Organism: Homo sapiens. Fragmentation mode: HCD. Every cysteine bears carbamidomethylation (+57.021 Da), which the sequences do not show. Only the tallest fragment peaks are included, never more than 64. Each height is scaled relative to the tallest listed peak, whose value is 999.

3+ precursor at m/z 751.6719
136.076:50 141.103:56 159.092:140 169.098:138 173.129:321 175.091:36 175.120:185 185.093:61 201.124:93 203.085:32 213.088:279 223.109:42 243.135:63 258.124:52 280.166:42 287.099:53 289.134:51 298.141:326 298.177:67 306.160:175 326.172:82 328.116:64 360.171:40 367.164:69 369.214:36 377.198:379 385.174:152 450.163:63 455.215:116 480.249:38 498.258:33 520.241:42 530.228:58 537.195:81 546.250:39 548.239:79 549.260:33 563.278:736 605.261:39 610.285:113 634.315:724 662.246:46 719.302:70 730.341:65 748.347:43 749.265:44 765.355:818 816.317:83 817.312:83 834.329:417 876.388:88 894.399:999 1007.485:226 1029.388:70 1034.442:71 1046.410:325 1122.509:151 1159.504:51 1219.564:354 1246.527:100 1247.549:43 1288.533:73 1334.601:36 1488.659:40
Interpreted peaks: 894.40 [y7]; 765.36 [y6]; 563.28 [y4]; 634.32 [y5]; 377.20 [y3]; 1219.56 [y10]; 298.14 [internal-PAE]; 173.13 [a2]; 213.09 [internal-DP]; 1007.49 [y8]; 175.12 [y1]; 306.16 [y2]; 385.17 [internal-PAES]; 1122.51 [y9]; 159.09 [immonium W]; 169.10 [internal-PA]; 455.22 [internal-PDIE]; 610.29 [y10^2]; 1246.53 [b12]; 201.12 [b2]; 876.39 [y7-H2O]; 326.17 [internal-PDI]; 548.24 [internal-PAESY]; 1034.44 [b10]; 298.18 [b3]; 730.34 [b7-H2O]; 328.12 [internal-DPD]; 243.14 [internal-IE]; 450.16 [internal-YGND]; 185.09 [internal-DP-CO]; 141.10 [internal-PA-CO]; 287.10 [internal-GND]; 258.12 [internal-AW]; 289.13 [y2-NH3]; 136.08 [immonium Y]; 748.35 [b7]; 280.17 [b3-H2O]; 1488.66 [b14]; 360.17 [y3-NH3]; 605.26 [internal-PAESYG]; 546.25 [y4-NH3]; 480.25 [b5-H2O]; 175.09 [internal-MA-CO]; 369.21 [b4]; 1334.60 [y11]; 498.26 [b5]; 203.09 [internal-MA]
Peptide call: SLPAESYGNDPDIEMAWAMR (confidence 0.99)
Molecular formula: C97H145N25O33S2 | Calculated monoisotopic mass: 2251.9878 Da | Share of listed intensity explained: 83% | Bond coverage: 16 of 19 | Source protein: Protein PBDC1 (PBDC1, Q9BVG4) | Protein's organism: Homo sapiens | Precursor neutral mass: 2251.994 Da | Order not fixed by the main ion series: S1-L2, S6-Y7, G8-N9